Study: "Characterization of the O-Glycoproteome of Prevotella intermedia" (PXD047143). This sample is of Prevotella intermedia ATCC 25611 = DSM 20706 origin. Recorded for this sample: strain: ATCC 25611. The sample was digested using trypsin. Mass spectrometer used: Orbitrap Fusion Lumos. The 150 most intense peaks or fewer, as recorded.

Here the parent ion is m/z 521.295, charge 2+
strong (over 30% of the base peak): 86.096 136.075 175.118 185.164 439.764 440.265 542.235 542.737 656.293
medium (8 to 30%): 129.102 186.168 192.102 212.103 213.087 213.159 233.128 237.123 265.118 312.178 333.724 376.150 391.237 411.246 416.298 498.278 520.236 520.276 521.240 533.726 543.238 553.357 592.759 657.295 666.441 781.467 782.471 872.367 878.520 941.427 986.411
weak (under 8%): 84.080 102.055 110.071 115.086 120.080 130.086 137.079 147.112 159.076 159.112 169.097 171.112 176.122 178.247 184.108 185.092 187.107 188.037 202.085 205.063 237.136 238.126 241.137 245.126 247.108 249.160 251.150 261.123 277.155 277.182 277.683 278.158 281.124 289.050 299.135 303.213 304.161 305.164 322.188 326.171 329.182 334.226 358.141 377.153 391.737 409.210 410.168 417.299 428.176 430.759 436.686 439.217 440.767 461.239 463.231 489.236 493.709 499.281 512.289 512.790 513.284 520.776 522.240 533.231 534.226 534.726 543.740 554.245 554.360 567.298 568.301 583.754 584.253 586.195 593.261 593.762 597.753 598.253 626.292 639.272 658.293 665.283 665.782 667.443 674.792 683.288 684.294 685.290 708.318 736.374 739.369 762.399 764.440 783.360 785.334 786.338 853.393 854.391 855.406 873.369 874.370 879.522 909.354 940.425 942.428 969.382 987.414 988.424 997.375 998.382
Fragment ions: 175.118 [y1], 303.213 [y2], 416.298 [y3], 553.357 [y4], 277.182 [y4++], 666.441 [y5], 333.724 [y5++], 781.467 [y6], 391.237 [y6++], 878.520 [y7], 439.764 [y7++], 261.123 [b2], 376.150 [b3], 489.236 [b4], 626.292 [b5], 764.440 [y6-NH3], 430.759 [y7-H2O++], 358.141 [b3-H2O], 233.128 [a2], 461.239 [a4], 512.289 [precursor-H2O++], 185.092 [internal-PD-CO], 213.087 [internal-PD], 251.150 [internal-IH], 326.171 [internal-PDI], 463.231 [internal-PDIH], 84.080 [imm K-NH3], 86.096 [imm L/I], 110.071 [imm H], 136.075 [imm Y], 137.079 [imm Y isotope], 176.122 [y1 isotope], 277.683 [y4++ isotope], 334.226 [y5++ isotope], 377.153 [b3 isotope], 391.737 [y6++ isotope], 417.299 [y3 isotope], 440.265 [y7++ isotope], 440.767 [y7++ 2nd isotope], 512.790 [precursor-H2O++ isotope], 554.360 [y4 isotope], 667.443 [y5 isotope], 782.471 [y6 isotope], 879.522 [y7 isotope]
Proposed sequence: YPDIHLKR - 99%
Elemental formula: C48H76N14O12; Calculated monoisotopic mass: 1040.5767 Da; Backbone bonds with an ion: 7 of 7; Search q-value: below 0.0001; Measured neutral mass: 1040.575 Da
Further peaks fit a co-eluting peptide: VSAVEDYEK [z=2] - 147.112 [y1], 187.107 [b2], 439.217 [y3], 554.245 [y4], 683.288 [y5], 853.393 [y7], 940.425 [y8]